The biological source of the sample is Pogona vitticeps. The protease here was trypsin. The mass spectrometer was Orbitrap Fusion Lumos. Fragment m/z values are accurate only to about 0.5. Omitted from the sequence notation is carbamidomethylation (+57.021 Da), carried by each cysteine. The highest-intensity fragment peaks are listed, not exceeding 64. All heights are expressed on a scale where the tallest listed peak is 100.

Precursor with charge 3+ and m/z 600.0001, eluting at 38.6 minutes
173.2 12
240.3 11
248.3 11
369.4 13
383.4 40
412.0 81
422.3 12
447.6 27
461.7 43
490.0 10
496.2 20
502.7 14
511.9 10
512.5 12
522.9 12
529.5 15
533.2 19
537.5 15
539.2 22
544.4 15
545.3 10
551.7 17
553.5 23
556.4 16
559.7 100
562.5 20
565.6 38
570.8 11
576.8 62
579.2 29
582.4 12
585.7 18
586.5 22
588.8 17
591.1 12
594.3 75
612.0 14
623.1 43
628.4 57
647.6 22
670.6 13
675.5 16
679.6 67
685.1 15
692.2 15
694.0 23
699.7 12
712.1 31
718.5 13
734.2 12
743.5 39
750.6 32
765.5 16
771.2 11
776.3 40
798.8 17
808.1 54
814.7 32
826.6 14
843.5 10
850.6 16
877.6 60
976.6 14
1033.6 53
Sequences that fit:
#1 TRDGVVHGVTTVAEKTK | secure, 99%
Share of listed intensity explained: 41%
Cleavages seen: 14 of 16
Organism: Pogona vitticeps
Stretches of unproven order: T1-R2, D3-G4
Explained peaks:
173.2 12 ?
240.3 11 ?
248.3 11 y2
369.4 13 ?
383.4 40 b7^2
412.0 81 b8^2
422.3 12 ?
447.6 27 ?
461.7 43 b9^2
490.0 10 ?
496.2 20 ?
502.7 14 ?
511.9 10 b10^2
512.5 12 ?
522.9 12 ?
529.5 15 b5
533.2 19 ?
537.5 15 ?
539.2 22 ?
544.4 15 ?
545.3 10 ?
551.7 17 ?
553.5 23 b11-18^2
556.4 16 ?
559.7 100 ?
562.5 20 b11^2
565.6 38 ?
570.8 11 ?
576.8 62 ?
579.2 29 ?
582.4 12 ?
585.7 18 ?
586.5 22 ?
588.8 17 ?
591.1 12 ?
594.3 75 precursor-18^3
612.0 14 b12^2
623.1 43 ?
628.4 57 b6
647.6 22 b13^2
670.6 13 ?
675.5 16 y6
679.6 67 ?
685.1 15 y13^2
692.2 15 ?
694.0 23 ?
699.7 12 ?
712.1 31 b14^2
718.5 13 ?
734.2 12 ?
743.5 39 ?
750.6 32 ?
765.5 16 b7
771.2 11 y15^2
776.3 40 b15^2 or y7
798.8 17 ?
808.1 54 ?
814.7 32 ?
826.6 14 b16^2
843.5 10 ?
850.6 16 ?
877.6 60 y8
976.6 14 y9
1033.6 53 y10